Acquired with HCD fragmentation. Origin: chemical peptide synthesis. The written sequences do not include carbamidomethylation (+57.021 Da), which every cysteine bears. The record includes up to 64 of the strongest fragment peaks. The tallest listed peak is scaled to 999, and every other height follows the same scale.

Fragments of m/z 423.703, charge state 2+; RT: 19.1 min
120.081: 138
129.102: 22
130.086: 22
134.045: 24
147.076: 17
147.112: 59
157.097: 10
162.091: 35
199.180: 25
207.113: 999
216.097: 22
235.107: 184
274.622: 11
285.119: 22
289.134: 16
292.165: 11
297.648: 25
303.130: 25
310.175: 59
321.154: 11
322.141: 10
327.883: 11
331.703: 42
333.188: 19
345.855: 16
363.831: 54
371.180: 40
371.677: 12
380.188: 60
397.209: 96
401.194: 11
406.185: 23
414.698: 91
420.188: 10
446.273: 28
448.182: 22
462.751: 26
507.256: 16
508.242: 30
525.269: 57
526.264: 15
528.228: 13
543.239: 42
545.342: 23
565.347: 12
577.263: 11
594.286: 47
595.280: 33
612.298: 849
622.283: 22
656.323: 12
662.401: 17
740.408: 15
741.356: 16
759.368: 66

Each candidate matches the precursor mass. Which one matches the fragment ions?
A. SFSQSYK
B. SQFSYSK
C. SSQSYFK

A fits best. Matched fragment ions of the b and y series: 9 for A, 5 for B and 4 for C.

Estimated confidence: confident, 99%
Fragment matches: 147.112: y1, 310.175: y2, 397.209: y3, 525.269: y4, 612.298: y5, 759.368: y6, 380.188: y6++, 235.107: b2, 322.141: b3, 129.102: y1-H2O, 130.086: y1-NH3, 292.165: y2-H2O, 507.256: y4-H2O, 508.242: y4-NH3, 594.286: y5-H2O, 595.280: y5-NH3, 297.648: y5-H2O++, 741.356: y6-H2O, 371.180: y6-H2O++, 371.677: y6-NH3++, 207.113: a2, 414.698: parent-H2O++, 216.097: internal SQ, 285.119: internal SQS-H2O, 303.130: internal SQS, 120.081: imm F